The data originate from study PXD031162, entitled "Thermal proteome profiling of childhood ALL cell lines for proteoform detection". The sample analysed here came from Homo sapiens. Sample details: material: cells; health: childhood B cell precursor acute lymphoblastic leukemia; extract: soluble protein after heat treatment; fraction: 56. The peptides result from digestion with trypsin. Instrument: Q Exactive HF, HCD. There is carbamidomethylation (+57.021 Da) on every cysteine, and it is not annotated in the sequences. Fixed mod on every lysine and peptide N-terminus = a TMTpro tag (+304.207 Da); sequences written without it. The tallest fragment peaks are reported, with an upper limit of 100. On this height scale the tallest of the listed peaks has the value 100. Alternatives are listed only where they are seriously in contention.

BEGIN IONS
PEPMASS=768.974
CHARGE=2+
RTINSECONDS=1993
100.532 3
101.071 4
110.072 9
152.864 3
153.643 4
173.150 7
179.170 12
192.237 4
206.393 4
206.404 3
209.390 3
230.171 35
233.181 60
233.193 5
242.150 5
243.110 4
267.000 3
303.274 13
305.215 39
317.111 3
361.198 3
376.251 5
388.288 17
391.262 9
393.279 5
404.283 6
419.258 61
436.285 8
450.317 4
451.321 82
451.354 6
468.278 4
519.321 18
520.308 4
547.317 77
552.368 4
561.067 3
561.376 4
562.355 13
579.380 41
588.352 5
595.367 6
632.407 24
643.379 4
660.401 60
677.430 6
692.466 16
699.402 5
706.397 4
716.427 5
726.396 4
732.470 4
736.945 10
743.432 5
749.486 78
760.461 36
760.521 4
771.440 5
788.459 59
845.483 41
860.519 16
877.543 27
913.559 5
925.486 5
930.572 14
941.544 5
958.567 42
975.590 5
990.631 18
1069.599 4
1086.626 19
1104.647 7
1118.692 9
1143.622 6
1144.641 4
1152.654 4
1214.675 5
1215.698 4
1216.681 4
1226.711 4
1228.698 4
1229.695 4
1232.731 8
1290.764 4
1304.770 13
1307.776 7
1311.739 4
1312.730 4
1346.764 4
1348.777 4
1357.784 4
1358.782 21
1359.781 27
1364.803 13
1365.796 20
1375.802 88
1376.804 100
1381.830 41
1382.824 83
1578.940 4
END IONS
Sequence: NQLQGLQK 99%
Monoisotopic mass: 1535.9281 Da; Share of listed intensity explained: 50%; Backbone bonds with an ion: 7 of 7; Protein: Condensin-2 complex subunit G2 (NCAPG2, Q86XI2); Position in protein: 249-256; Organism: Homo sapiens; Precursor neutral mass: 1535.933 Da; Order taken from the database: none
Annotation:
m/z 451.321: y1+
m/z 579.380: y2+
m/z 692.466: y3+
m/z 749.486: y4+
m/z 877.543: y5+
m/z 990.631: y6+
m/z 1118.692: y7+
m/z 419.258: b1+
m/z 547.317: b2+
m/z 660.401: b3+
m/z 788.459: b4+
m/z 845.483: b5+
m/z 958.567: b6+
m/z 1086.626: b7+
m/z 562.355: y2-NH3+
m/z 860.519: y5-NH3+
m/z 643.379: b3-NH3+
m/z 771.440: b4-NH3+
m/z 941.544: b6-NH3+
m/z 1069.599: b7-NH3+
m/z 391.262: a1+
m/z 519.321: a2+
m/z 632.407: a3+
m/z 930.572: a6+
m/z 760.461: precursor-NH3++
m/z 242.150: int QL
m/z 101.071: immonium Q
m/z 305.215: intact tag